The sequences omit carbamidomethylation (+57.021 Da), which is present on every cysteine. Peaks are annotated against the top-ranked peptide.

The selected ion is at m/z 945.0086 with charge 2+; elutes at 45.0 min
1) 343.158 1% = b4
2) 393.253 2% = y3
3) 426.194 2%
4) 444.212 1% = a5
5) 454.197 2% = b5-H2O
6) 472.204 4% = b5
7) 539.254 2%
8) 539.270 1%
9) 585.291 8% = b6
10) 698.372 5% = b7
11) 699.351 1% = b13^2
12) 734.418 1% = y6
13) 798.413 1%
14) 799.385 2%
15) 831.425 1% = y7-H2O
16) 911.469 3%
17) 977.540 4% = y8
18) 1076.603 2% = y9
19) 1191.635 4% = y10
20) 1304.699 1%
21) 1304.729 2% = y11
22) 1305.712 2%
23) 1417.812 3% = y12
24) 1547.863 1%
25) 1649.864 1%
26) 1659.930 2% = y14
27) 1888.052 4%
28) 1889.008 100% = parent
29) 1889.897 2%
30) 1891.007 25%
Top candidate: GGDIELIDVKDNQVFVK [high]
Modified residues: none
Calculated mass: 1887.9942 Da
Precursor mass error: +4.5 ppm
Source protein: NifU family protein (D1631_07335, A0A3M7TFJ0)
Position in protein: 29-45
Measured neutral mass: 1888.003 Da
Cleavage: one end was not made by the enzyme
Order taken from the database: G1-D3, K10-D11, N12-Q13, F15-K17

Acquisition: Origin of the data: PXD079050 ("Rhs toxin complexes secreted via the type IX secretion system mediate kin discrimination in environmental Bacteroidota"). Sample species: Chryseobacterium nematophagum. The sample: material: culture supernatant (secreted proteins); time: overnight culture; extract: TCA precipitation. The proteins were cleaved with trypsin. The spectra were recorded on timsTOF HT.